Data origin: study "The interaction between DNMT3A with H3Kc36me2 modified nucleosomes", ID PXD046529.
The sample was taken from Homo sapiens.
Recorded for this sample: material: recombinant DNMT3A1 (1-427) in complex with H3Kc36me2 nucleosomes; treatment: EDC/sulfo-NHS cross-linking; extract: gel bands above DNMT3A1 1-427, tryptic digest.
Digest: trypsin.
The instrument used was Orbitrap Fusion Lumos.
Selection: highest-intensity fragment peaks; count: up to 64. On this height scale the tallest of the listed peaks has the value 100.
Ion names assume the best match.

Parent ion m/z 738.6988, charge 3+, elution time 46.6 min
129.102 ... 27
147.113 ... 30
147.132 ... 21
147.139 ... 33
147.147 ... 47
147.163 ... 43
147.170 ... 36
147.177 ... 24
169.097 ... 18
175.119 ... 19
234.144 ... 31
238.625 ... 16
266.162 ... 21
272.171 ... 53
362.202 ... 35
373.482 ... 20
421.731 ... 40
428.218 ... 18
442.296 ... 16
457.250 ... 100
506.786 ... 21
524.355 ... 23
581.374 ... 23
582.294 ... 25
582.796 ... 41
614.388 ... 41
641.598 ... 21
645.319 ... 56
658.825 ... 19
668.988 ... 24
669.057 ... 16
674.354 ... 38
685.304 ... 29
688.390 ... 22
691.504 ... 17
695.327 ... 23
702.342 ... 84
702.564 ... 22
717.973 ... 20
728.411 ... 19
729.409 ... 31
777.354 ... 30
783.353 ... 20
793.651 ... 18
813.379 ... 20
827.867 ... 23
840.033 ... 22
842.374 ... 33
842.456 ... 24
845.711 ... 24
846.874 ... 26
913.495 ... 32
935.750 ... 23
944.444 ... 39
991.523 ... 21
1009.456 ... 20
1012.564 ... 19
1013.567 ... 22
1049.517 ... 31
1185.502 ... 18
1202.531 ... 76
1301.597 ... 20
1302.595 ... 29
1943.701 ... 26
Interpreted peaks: {"y1": 147.11, "y3": 362.20, "y6": 645.32, "y7": 702.34, "y9": 944.44, "y11": 1202.53, "y12": 1301.60, "b7": 728.41, "b8": 842.46, "b8 2+": 421.73, "b9": 913.50, "b9 2+": 457.25, "b10": 1012.56, "b10 2+": 506.79, "y1-H2O": 129.10, "y8-NH3": 813.38, "y11-NH3": 1185.50, "b10 M+1": 1013.57, "y12 M+1": 1302.60}
Leading candidate: AK(+57.02)VIAGMNAVEENQGPGESQK - 30%; else AKVIAGM(+57.02)NAVEENQGPGESQK - 5%
These differ only in where the modification sits.
Measured neutral mass: 2213.075 Da